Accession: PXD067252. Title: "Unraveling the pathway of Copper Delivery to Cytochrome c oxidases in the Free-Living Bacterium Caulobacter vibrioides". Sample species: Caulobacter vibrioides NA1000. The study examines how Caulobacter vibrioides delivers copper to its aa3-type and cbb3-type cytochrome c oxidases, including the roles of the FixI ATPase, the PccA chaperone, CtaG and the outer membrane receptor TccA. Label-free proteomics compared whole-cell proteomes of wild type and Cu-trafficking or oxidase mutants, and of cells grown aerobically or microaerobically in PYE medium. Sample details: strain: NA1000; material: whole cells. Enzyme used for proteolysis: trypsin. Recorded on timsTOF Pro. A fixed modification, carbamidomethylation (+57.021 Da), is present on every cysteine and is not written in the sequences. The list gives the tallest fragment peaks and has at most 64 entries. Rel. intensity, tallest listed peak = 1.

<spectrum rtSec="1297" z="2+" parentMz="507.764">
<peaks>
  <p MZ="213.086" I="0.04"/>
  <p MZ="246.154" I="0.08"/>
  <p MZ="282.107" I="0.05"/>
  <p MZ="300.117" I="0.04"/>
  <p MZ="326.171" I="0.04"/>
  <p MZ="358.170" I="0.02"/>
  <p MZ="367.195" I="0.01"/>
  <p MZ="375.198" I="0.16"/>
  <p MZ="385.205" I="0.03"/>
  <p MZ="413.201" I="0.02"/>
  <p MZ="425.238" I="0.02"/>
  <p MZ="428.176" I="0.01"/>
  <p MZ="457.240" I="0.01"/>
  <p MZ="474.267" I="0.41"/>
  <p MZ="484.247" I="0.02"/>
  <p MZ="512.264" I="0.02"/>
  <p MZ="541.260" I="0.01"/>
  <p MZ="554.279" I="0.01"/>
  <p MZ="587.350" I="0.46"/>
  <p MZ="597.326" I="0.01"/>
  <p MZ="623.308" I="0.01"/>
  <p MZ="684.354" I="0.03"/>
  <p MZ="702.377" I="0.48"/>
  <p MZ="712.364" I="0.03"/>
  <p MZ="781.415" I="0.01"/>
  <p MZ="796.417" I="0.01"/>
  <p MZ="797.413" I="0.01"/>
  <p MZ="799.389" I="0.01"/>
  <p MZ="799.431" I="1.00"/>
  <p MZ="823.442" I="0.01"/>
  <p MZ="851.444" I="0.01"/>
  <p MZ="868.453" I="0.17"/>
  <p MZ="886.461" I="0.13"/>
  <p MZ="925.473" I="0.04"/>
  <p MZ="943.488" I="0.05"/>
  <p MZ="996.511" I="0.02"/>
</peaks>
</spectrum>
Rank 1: AGSPDIVEAR - very high
Modified residues: none; Molecular formula: C42H71N13O16; Cleavages seen: 8 of 9; Source protein: Imidazolonepropionase related amidohydrolase (CCNA_02051, A0A0H3C8U8); Residues: 181-190; Taxon: Caulobacter vibrioides; Precursor neutral mass: 1013.513 Da
What each peak is:
246.154	y2
375.198	y3
474.267	y4
587.350	y5
702.377	y6
799.431	y7
886.461	y8
943.488	y9
428.176	b5
541.260	b6
358.170	y3-NH3
457.240	y4-NH3
781.415	y7-H2O
868.453	y8-H2O
925.473	y9-H2O
213.086	internal PD
282.107	internal SPD-H2O
300.117	internal SPD
326.171	internal PDI
413.201	internal SPDI
425.238	internal PDIV
554.279	internal PDIVE